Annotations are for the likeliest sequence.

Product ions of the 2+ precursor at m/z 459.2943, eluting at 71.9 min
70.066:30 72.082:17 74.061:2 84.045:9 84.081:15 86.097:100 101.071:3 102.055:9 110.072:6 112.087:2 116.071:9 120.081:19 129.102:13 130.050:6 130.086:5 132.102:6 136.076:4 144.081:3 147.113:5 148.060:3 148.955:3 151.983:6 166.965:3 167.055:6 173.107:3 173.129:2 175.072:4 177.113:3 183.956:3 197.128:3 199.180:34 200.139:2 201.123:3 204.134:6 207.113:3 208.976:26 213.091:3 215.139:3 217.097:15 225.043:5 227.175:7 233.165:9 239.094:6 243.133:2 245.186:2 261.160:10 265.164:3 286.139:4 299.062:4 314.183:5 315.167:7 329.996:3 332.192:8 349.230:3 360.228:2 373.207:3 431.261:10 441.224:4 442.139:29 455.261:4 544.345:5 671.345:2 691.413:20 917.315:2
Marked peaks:
y_1 +K	147.113
y_2 +G	204.134
y_3 +Q	332.192
y_4 +V	431.261
y_5 +I	544.345
y_6 +F	691.413
b_2 +LI	227.175
y_1-H2O	129.102
y_1-NH3	130.086
y_3-H2O	314.183
y_3-NH3	315.167
a_2	199.180
int. IF-CO	233.165
int. IF	261.160
int. FIV	360.228
Imm-V	72.082
Imm-Q-NH3	84.045
Imm-K-NH3	84.081
Imm-L/I	86.097
Imm-Q	101.071
Imm-F	120.081
Proposed sequence: LIFIVQGK [99%]
Molecular formula: C45H76N10O10
Intensity explained: 56%
Bonds covered: 6 of 7
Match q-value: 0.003
Measured neutral mass: 916.574 Da
Stretches of unproven order: none

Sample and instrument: Digest: trypsin. Acquisition instrument: Q Exactive.